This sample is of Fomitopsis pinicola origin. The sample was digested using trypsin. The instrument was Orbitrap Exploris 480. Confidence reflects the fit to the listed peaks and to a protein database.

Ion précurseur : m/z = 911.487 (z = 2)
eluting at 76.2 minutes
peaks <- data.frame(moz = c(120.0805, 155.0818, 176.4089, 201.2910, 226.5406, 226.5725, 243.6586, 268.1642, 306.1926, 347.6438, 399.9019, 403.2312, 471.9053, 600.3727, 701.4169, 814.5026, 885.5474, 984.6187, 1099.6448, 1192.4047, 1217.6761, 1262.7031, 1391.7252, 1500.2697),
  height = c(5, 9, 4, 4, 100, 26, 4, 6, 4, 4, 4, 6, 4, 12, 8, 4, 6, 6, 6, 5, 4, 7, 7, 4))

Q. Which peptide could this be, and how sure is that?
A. GPLYEYDVAITPATAIK
ID confidence: secure, 99%

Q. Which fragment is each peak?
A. 155.0818 = b2, 268.1642 = b3, 600.3727 = y6, 701.4169 = y7, 814.5026 = y8, 885.5474 = y9, 984.6187 = y10, 1099.6448 = y11, 1262.7031 = y12, 1391.7252 = y13

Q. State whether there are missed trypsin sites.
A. Count: 0.

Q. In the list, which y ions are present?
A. y6, y7, y8, y9, y10, y11, y12 and y13.

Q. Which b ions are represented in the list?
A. b2 and b3.